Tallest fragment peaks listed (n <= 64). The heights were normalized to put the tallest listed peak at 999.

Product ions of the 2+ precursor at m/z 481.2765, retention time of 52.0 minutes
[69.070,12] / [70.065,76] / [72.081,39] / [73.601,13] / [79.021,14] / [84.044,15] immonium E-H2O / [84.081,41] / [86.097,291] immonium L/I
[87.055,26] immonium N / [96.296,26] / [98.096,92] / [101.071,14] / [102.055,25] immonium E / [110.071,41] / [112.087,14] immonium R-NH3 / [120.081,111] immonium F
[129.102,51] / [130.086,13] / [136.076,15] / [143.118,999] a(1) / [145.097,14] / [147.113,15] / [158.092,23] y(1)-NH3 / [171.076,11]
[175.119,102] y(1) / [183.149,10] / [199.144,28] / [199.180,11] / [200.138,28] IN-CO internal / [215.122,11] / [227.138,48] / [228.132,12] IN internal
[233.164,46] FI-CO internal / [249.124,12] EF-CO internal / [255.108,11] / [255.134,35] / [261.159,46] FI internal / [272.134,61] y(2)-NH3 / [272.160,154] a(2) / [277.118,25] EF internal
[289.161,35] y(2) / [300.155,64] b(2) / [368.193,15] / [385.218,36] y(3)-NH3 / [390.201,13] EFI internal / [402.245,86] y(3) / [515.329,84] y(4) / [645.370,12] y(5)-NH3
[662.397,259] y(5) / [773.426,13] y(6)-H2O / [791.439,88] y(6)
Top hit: [Carbamidomethyl]-LEFIINR - 90%
Mods: carbamidomethylation on the N-terminus | Precursor error: -0.9 ppm | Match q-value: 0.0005 | Source protein: Phosphoenolpyruvate synthase (ppsA, P23538) | Taxon: Escherichia coli | Neutral mass: 960.538 Da

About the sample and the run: Taxonomy: Escherichia coli. Digestion: trypsin. Acquired on Q Exactive with HCD.